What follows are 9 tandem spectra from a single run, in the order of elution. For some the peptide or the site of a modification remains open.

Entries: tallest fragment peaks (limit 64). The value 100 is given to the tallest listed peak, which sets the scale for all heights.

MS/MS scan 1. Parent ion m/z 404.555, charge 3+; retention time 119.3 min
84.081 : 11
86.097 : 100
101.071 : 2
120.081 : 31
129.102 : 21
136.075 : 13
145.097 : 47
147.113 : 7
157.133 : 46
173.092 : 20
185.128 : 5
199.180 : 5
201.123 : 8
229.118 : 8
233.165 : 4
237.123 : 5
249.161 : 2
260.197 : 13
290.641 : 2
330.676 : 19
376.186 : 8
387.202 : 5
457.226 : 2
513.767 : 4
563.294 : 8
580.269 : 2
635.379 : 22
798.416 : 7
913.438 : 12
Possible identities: {"ALLDSSWKYK with an M+1 precursor": 0.75, "other": 0.25}
Annotation: 84.081 imm. K-NH3 | 86.097 imm. L/I | 129.102 y1-H2O | 136.075 imm. Y | 147.113 y1 | 157.133 a2 | 185.128 b2 | 201.123 internal-LD-CO | 229.118 internal-LD | 457.226 y7++ | 513.767 y8++ | 798.416 y6 | 913.438 y7

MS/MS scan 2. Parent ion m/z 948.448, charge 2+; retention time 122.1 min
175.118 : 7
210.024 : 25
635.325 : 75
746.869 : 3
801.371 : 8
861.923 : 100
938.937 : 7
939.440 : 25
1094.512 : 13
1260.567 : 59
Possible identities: {"GDTERLEGLSSDFGQQR with an M+1 precursor": 0.90}
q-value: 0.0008
Annotation: 175.118 y1 | 635.325 y5 | 746.869 y13++ | 801.371 b7 | 861.923 y15++ | 938.937 p-H2O++ | 939.440 p-NH3++ | 1094.512 y10 | 1260.567 b12

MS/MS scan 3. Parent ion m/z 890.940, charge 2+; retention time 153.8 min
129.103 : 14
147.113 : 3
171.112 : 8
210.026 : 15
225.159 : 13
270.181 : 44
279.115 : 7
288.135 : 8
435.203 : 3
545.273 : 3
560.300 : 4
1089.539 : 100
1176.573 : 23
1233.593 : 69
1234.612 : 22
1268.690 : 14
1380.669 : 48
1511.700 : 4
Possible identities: {"IGVMFGSPETTTGGN[Deamidated]ALK": 0.80, "other": 0.20}
Annotation: 129.103 y1-H2O | 147.113 y1 | 171.112 b2 | 270.181 b3 | 279.115 internal-MF | 288.135 internal-GVM | 435.203 internal-GVMF | 545.273 y11++ | 560.300 y6 | 1089.539 y11 | 1176.573 y12 | 1233.593 y13 | 1380.669 y14 | 1511.700 y15

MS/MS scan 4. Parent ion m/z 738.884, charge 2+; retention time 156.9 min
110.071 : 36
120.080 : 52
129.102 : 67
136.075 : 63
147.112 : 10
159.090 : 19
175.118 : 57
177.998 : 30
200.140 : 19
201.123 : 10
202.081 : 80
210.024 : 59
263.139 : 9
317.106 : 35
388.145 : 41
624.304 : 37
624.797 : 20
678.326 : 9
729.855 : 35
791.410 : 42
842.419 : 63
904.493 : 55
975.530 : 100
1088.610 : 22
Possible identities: {"NSDALALIDESTVK with an M+1 precursor": 0.99}
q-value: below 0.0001
Annotation: 129.102 y1-H2O | 147.112 y1 | 201.123 internal-TV | 202.081 b2 | 317.106 b3 | 388.145 b4 | 678.326 y6 | 791.410 y7 | 904.493 y8 | 975.530 y9 | 1088.610 y10

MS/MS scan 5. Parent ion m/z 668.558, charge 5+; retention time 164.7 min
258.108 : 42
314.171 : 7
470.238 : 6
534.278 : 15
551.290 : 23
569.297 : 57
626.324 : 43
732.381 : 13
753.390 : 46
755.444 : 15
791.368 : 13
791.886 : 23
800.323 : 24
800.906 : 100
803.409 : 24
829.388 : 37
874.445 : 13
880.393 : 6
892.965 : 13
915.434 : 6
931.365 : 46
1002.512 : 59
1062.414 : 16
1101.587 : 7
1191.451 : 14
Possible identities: {"IIARPDVKELFVQPASGDAGTAVGAAAYVSHAR with an M+1 precursor": 0.60, "other": 0.40}
Annotation: 470.238 y4 | 551.290 y11++ | 732.381 y6 | 755.444 b13++ | 803.409 y7 | 874.445 y8 | 1002.512 y10 | 1101.587 y11

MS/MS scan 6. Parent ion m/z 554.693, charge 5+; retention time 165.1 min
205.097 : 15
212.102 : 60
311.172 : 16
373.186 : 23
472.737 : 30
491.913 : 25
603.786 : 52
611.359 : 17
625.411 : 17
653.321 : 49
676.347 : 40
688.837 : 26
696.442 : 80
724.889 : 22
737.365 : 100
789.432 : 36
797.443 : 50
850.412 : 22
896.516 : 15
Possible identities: {"LRELLAPFGAPEPAVFDSPREHYR with an M+2 precursor": 0.90}
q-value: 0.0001
Annotation: 205.097 internal-FG | 373.186 internal-APFG | 472.737 y7++ | 491.913 y12+++ | 603.786 y9++ | 653.321 y10++ | 688.837 y11++ | 696.442 b6 | 737.365 y12++ | 850.412 y14++

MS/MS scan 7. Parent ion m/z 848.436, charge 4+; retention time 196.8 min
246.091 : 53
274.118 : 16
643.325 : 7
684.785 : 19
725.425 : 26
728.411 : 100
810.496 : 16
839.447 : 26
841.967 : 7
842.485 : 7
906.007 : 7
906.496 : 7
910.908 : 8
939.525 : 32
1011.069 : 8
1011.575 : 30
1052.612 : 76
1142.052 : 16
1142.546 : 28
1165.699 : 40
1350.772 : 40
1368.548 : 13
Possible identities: {"SWVEHAN[Deamidated]GHSDFPLQNLPLGIFSRPGEARR with an M+2 precursor": 0.50, "SWVEHANGHSDFPLQNLPLGIFSRPGEARR with an M+3 precursor": 0.10, "other": 0.40}
Annotation (top candidate): 274.118 b2 | 684.785 b12++ | 728.411 y13++ | 841.967 y15++ | 906.007 y16++ | 910.908 b16++ | 1011.069 y18++ | 1011.575 y18++ isotope | 1368.548 b12

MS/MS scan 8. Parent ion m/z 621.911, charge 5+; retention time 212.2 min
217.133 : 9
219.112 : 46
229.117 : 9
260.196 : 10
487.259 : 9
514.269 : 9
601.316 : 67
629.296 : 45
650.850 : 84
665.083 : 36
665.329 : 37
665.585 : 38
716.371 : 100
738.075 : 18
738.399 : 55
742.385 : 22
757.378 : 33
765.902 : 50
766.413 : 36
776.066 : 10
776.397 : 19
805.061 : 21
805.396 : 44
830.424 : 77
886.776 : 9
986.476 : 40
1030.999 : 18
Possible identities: {"AFLDPFSPEKPEETRFWQGVLDTTHR with an M+2 precursor": 0.90}
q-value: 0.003
Annotation: 219.112 b2 | 514.269 y4 | 629.296 y5 | 742.385 y6 | 776.066 y19+++ | 776.397 y19+++ isotope | 805.061 y20+++ | 805.396 y20+++ isotope | 986.476 y16++ | 1030.999 b17-NH3++

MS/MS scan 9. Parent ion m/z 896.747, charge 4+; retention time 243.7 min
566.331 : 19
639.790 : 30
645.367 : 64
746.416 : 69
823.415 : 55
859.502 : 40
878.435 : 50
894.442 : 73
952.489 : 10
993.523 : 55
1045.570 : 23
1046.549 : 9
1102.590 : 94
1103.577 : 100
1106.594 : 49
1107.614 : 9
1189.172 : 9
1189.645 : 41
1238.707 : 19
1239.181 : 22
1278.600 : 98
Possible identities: {"LPTKDIILDVQEQEIITKDNAVIVANALC[Carbamidomethyl]FAK with an M+1 precursor": 0.35, "LPTKDIILDVQQQEIITKDNAVIVANALC[Carbamidomethyl]FAK with an M+2 precursor": 0.15, "other": 0.50}
Annotation (top candidate): 823.415 y7 | 894.442 y8 | 993.523 y9 | 1045.570 y19++ | 1106.594 y10 | 1189.645 b21++ | 1239.181 b22++

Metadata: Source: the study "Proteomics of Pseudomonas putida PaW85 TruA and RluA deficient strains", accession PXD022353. The sample is from Pseudomonas putida KT2440. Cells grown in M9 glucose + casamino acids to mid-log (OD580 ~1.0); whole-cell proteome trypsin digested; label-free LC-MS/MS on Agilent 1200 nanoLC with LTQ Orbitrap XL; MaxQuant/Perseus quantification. Protease used: trypsin. The measurements were made on LTQ Orbitrap XL.